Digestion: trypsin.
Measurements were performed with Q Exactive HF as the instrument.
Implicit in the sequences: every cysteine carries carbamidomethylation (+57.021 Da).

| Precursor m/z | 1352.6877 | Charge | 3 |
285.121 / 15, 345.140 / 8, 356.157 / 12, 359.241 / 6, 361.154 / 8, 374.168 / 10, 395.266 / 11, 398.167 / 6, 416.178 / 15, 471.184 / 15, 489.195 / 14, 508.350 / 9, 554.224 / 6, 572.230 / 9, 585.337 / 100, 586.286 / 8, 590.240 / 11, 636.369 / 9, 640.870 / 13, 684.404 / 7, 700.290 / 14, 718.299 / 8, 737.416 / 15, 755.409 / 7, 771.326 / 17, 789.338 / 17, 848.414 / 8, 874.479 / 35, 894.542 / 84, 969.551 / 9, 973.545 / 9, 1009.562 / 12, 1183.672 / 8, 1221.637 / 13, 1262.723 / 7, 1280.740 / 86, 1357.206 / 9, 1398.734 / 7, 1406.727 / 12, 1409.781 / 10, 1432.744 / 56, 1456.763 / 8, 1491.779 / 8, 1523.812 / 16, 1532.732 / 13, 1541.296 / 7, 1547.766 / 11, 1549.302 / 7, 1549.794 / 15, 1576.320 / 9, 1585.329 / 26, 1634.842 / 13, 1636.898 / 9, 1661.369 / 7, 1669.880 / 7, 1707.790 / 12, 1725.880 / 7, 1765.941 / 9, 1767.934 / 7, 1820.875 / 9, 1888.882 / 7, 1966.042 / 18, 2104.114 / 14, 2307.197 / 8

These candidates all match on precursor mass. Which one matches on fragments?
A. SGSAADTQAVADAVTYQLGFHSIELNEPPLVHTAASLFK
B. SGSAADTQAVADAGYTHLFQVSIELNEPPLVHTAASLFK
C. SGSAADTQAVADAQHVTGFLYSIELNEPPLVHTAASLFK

Answer: A
Count the b and y ions that match: 22 for A, 20 for B and 20 for C.

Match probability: 0.99
What each peak is: 636.369 is y6, 737.416 is y7 +T, 874.479 is y8 +H, 973.545 is y9 +V, 1183.672 is y11 +PL, 1280.740 is y12 +P, 640.870 is y12²⁺, 1409.781 is y13 +E, 1523.812 is y14 +N, 1636.898 is y15 +L, 1765.941 is y16 +E, 1966.042 is y18 +SI, 2307.197 is y21 +GFH, 1406.727 is y25²⁺, 1491.779 is y27²⁺ +AV, 1549.302 is y28²⁺ +D, 1669.880 is y31²⁺ +AVA, 374.168 is b5, 489.195 is b6 +D, 590.240 is b7 +T, 718.299 is b8 +Q, 789.338 is b9 +A, 1262.723 is y12-H2O, 1576.320 is y29-NH3²⁺, 1661.369 is y31-NH3²⁺, 285.121 is b4-H2O, 356.157 is b5-H2O, 471.184 is b6-H2O, 572.230 is b7-H2O, 700.290 is b8-H2O, 771.326 is b9-H2O, 345.140 is DTQ internal, 416.178 is ADTQ internal, 1549.794 is y28²⁺ isotope